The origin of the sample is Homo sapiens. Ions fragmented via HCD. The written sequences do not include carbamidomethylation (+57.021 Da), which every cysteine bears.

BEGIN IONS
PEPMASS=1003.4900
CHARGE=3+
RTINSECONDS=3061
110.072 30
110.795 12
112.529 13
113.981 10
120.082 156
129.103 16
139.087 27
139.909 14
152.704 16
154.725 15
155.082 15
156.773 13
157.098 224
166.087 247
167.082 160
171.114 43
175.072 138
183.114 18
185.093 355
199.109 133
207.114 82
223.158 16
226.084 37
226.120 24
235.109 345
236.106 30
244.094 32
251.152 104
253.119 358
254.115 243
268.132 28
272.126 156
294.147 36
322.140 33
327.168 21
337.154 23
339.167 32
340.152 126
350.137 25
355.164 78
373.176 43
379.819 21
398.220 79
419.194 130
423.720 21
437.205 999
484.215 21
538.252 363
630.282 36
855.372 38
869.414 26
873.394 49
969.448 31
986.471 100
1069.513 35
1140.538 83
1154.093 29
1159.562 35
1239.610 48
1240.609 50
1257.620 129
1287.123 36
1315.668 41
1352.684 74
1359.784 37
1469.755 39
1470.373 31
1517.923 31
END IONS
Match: ENISEYHLTAVIVDKDTGENLETPSSF
Chance of being right: 0.90
PTMs: none | Elemental formula: C131H202N32O49 | Intensity explained: 82% | Bond coverage: 8 of 26 | Protein: Cadherin-5 (CDH5, P33151) | Precursor neutral mass: 3007.448 Da | Residues the ladder does not order: E1-N2, I3-L8, T9-V11, I12-E22
Ion assignments: 437.21 y4; 538.25 y5; 253.12 y2; 185.09 int PS; 235.11 y2-H2O; 166.09 y1; 254.12 int PSS-H2O; 157.10 int PS-CO; 167.08 int PS-H2O; 272.13 int PSS; 120.08 Imm-F; 175.07 int SS; 199.11 int TP; 419.19 y4-H2O; 1257.62 b11; 340.15 y3; 251.15 int HL; 986.47 b8; 1140.54 b10-H2O; 1352.68 b12-H2O; 1240.61 b11-H2O isotope; 1239.61 b11-H2O; 171.11 int AV; 373.18 int TPSS; 855.37 b7-H2O; 226.08 b2-H2O; 322.14 y3-H2O; 244.09 b2; 339.17 b3-H2O; 110.07 Imm-H; 223.16 int HL-CO